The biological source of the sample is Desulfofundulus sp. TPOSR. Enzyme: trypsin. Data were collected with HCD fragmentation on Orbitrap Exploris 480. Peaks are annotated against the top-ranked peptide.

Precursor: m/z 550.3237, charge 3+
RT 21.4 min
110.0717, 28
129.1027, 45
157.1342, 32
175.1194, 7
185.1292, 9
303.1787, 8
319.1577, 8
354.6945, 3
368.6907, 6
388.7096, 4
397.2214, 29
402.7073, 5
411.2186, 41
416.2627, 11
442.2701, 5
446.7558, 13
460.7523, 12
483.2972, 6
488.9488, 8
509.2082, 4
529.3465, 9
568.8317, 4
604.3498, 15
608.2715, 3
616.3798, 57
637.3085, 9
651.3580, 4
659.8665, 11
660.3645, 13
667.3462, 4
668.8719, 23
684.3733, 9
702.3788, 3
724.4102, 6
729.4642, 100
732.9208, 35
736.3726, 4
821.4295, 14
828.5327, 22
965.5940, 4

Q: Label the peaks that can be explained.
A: 175.1194 [y1 +R], 303.1787 [y3 +GA], 416.2627 [y4 +I], 529.3465 [y5 +I], 616.3798 [y6 +S], 729.4642 [y7 +I], 828.5327 [y8 +V], 965.5940 [y9 +H], 483.2972 [y9 2+], 568.8317 [y11 2+ +GN], 604.3498 [y12 2+ +A], 668.8719 [y13 2+ +E], 732.9208 [y14 2+ +K], 488.9488 [y14 3+], 185.1292 [b2 +AL], 442.2701 [b4 +KE], 684.3733 [b7 +AGN], 821.4295 [b8 +H], 411.2186 [b8 2+], 460.7523 [b9 2+ +V], 659.8665 [y13-H2O 2+], 660.3645 [y13-NH3 2+], 724.4102 [y14-NH3 2+], 667.3462 [b7-NH3], 402.7073 [b8-NH3 2+], 157.1342 [a2], 110.0717 [immonium H]

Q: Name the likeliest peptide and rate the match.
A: ALKEAGNHVISIIGAR
ID confidence: 99%
Competing matches: none in contention